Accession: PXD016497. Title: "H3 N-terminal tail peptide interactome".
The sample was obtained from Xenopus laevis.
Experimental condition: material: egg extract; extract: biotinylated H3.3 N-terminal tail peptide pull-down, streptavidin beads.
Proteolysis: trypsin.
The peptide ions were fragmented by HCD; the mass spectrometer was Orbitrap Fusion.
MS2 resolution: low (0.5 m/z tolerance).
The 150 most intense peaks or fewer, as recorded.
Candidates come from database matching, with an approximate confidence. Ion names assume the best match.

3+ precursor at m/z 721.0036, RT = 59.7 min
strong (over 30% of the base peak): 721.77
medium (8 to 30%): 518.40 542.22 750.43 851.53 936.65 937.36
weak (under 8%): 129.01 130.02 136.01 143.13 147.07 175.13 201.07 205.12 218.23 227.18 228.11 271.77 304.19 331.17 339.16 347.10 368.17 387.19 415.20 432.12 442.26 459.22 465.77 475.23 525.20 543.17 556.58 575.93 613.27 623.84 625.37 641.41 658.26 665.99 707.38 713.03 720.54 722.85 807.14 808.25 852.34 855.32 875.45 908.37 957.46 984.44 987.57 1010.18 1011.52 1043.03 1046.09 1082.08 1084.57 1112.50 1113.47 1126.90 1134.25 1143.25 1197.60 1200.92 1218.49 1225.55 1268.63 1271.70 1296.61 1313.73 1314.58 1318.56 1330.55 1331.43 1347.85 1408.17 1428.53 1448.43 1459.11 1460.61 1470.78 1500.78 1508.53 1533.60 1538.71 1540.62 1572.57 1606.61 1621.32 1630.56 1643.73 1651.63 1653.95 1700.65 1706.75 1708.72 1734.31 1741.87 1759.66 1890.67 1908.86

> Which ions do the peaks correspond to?
175.13: y1
331.17: y2
542.22: y4
271.77: y4^2
518.40: y9^2
575.93: y10^2
625.37: y11^2
750.43: y13^2
808.25: y14^2
851.53: y15^2
908.37: y16^2
936.65: y17^2
1010.18: y18^2
143.13: b2
347.10: b4
1011.52: b10
525.20: y4-NH3
442.26: b5-H2O
136.01: Imm-Y
543.17: y4 M+1

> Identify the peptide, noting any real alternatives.
AAFGISDSYVDGSSFDPNRR (confidence 99%)

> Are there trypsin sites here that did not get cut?
1, namely after R19.

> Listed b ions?
b2, b4 and b10.